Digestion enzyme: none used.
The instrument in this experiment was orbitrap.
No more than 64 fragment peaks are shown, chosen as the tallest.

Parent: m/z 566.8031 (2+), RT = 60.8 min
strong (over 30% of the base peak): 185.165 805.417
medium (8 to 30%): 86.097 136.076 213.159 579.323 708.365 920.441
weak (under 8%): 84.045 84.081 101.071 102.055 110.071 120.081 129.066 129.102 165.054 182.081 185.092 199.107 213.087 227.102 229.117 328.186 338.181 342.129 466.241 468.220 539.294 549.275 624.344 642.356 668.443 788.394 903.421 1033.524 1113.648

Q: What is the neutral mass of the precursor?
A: Neutral mass: 1131.592 Da; formula: (m/z − 1.00728) × 2.

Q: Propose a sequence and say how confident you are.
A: VIDPEIQRY - 99%

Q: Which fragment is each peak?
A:
- y(6), 805.417
- a(2), 185.165
- imm(L/I), 86.097
- y(7), 920.441
- y(4), 579.323
- b(2), 213.159
- y(5), 708.365
- imm(Y), 136.076
- y(3), 466.241
- b(3), 328.186
- int(PE), 227.102
- y(1), 182.081
- imm(E-H2O), 84.045
- int(DPE), 342.129
- y(6)-NH3, 788.394
- y(8), 1033.524
- int(DP-CO), 185.092
- int(PE-CO), 199.107
- int(PEIQR), 624.344
- int(ID), 229.117
- y(2), 338.181
- int(DP), 213.087
- imm(Q), 101.071
- y(7)-NH3, 903.421
- imm(E), 102.055

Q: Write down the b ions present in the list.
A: b2 and b3.

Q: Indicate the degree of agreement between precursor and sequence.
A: m/z (calc) = 566.8035; error = -0.7 ppm.

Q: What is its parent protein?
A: Contactin-associated protein 1 (CNTNAP1, P78357), residues 1193 to 1201.

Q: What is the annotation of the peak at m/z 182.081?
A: Ion y(1) is the peak at m/z 182.081: the last residue (Y), charge 1+.